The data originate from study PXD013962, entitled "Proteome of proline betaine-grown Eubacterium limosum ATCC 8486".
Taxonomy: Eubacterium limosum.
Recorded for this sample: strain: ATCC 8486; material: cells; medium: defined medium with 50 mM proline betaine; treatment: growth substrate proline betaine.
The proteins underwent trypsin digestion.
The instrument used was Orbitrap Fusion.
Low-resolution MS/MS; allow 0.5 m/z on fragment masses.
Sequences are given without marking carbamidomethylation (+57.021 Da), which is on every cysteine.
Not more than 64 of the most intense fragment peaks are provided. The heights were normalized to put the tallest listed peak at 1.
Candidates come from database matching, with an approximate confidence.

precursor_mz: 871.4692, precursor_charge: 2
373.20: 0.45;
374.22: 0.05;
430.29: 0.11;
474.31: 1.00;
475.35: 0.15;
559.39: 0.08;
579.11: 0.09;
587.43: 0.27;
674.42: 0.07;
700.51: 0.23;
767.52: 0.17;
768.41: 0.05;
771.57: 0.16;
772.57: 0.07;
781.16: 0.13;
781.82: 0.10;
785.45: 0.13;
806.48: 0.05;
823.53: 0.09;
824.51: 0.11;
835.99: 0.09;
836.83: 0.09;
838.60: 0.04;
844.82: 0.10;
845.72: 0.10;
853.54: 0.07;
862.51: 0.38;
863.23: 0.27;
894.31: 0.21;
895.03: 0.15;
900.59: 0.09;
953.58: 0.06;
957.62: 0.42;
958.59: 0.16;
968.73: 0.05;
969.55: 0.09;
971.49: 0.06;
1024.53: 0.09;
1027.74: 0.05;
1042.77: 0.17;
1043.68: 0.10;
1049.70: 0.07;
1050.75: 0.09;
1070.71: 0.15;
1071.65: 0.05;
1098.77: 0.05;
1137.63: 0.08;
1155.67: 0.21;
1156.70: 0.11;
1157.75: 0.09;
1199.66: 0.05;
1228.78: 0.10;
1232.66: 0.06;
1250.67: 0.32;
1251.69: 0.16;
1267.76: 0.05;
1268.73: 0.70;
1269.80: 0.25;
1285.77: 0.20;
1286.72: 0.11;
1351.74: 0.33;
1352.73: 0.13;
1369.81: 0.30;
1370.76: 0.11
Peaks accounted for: y3 +PTR = 373.20, y4 +T = 474.31, y5 +L = 587.43, y6 +L = 700.51, y7 +A = 771.57, y8 +E = 900.59, y9 +G = 957.62, y10 +L = 1070.71, y12 +GT = 1228.78, y13 +G = 1285.77, b8 = 785.45, b10 +GE = 971.49, b12 +AL = 1155.67, b13 +L = 1268.73, b14 +T = 1369.81, y13-H2O = 1267.76, b8-H2O = 767.52, b9-H2O = 824.51, b10-H2O = 953.58, b11-H2O = 1024.53, b12-H2O = 1137.63, b13-H2O = 1250.67, b14-H2O = 1351.74, precursor-H2O²⁺ = 862.51, y3+i = 374.22, y4+i = 475.35, b8-H2O+i = 768.41, y7+i = 772.57, y9+i = 958.59, y10+i = 1071.65, b12+i = 1156.70, b13-H2O+i = 1251.69, b13+i = 1269.80, y13+i = 1286.72, b14-H2O+i = 1352.73, b14+i = 1370.76
Candidate peptides:
#1 VDELGGTLGEALLTPTR (prob. 0.99)
Modified residues: none | Formula: C75H128N20O27 | Matched intensity: 73% | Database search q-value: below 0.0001 | Organism: Eubacterium limosum | Stretches of unproven order: V1-L4, G6-T7, P15-R17